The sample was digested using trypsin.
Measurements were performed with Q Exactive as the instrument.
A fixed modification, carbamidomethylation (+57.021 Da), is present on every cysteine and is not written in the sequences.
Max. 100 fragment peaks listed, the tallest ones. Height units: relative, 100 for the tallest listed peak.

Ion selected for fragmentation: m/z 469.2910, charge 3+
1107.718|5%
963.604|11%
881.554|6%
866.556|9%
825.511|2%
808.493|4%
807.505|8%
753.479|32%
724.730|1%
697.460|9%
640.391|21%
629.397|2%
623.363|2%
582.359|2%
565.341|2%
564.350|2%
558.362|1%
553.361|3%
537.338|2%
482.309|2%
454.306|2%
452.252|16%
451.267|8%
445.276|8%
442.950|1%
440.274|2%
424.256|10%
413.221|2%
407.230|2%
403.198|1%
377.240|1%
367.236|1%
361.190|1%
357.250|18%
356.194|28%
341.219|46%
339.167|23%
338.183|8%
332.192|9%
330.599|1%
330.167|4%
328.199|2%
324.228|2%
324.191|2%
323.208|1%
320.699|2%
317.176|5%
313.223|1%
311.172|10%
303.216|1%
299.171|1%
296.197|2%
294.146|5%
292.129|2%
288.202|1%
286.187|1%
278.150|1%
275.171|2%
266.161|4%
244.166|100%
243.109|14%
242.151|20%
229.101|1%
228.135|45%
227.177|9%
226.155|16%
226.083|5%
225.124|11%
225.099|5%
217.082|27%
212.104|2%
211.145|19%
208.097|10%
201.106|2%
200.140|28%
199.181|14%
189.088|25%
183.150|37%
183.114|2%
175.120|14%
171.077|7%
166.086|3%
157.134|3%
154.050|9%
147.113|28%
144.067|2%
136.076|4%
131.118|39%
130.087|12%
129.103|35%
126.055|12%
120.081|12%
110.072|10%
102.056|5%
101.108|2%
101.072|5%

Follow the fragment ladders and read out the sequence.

From precursor m/z 469.2910 and charge 3+, the neutral mass comes to 1404.851 Da.

y series | from C-terminus | start H2O + H+ (19.018):
y1 175.120: +156.102 = R
y2 303.216: +128.096 = K
y3 440.274: +137.058 = H
y4 553.361: +113.087 = L/I
y5 640.391: +87.030 = S
y6 753.479: +113.088 = L/I
y7 866.556: +113.077 = L/I
y8 963.604: +97.048 = P
Subtract the last y ion from the whole peptide (MH+): 442.25 = unidentified residues

The b ions, taken from the N-terminus, build up from a proton (1.007):
b2 217.082: +216.075 = a mass that would fit D + T, or E + S
b3 330.167: +113.085 = L/I

b 330.167 plus y 963.604 differs from the neutral mass plus two protons by 113.09 = L/I

What the steps support is <216.075>LLPLLSLHKR; they leave the rest open. L is written for L/I.

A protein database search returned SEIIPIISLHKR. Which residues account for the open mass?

216.075 = SE (calculated 216.075)
The peptide's calculated mass is 1404.845 Da.

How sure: 0.99
Peak annotations:
ion	m/z
y1	175.120
y2	303.216
y3	440.274
y4	553.361
y5	640.391
y5²⁺	320.699
y6	753.479
y6²⁺	377.240
y7	866.556
y8	963.604
y8²⁺	482.309
b2	217.082
b3	330.167
y2-NH3	286.187
y5-NH3	623.363
a2	189.088
immonium K	101.108
immonium E	102.056
immonium H	110.072
Likely co-fragmented peptide: NPPKPMIAIIGGAK (3+), giving y1 147.113, b2 212.104, y3 275.171, y4 332.192, y5 445.276, y6 558.362, y7 629.397